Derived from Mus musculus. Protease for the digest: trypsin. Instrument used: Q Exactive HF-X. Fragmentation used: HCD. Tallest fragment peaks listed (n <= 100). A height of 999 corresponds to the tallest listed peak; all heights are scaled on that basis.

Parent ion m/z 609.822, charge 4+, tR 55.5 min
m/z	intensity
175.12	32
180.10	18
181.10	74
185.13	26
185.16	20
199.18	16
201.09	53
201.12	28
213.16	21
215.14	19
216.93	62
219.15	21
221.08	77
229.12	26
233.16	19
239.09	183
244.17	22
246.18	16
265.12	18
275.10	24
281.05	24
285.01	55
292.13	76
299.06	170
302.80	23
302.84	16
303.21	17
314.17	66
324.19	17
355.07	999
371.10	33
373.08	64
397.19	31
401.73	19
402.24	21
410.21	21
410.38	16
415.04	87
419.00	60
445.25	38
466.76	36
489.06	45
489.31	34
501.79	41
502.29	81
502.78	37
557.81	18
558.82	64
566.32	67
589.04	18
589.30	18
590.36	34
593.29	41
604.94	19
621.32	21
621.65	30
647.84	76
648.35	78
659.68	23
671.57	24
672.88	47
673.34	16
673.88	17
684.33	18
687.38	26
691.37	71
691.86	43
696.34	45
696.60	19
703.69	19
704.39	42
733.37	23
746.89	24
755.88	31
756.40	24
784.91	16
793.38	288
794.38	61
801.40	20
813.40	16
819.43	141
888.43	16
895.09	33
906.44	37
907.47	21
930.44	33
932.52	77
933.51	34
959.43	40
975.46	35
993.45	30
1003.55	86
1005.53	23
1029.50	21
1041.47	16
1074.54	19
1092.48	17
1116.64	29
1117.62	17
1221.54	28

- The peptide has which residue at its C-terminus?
  Lysine, K.

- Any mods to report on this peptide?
  No, there is none to report.

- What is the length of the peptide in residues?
  The peptide is 21 residues long.

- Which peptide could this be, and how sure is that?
  YQLEKEDSVEVLAIDNTSVRK
How sure: 0.99

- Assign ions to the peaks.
  303.21 -> y2, 489.31 -> y4, 590.36 -> y5, 704.39 -> y6, 819.43 -> y7, 410.21 -> y7++, 932.52 -> y8, 466.76 -> y8++, 1003.55 -> y9, 502.29 -> y9++, 1116.64 -> y10, 558.82 -> y10++, 672.88 -> y12++, 292.13 -> b2, 993.45 -> b8, 1221.54 -> b10, 687.38 -> y6-NH3, 275.10 -> b2-NH3, 975.46 -> b8-H2O

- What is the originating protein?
  Methylmalonyl-CoA mutase, mitochondrial (Mmut, P16332), residues 490 to 510.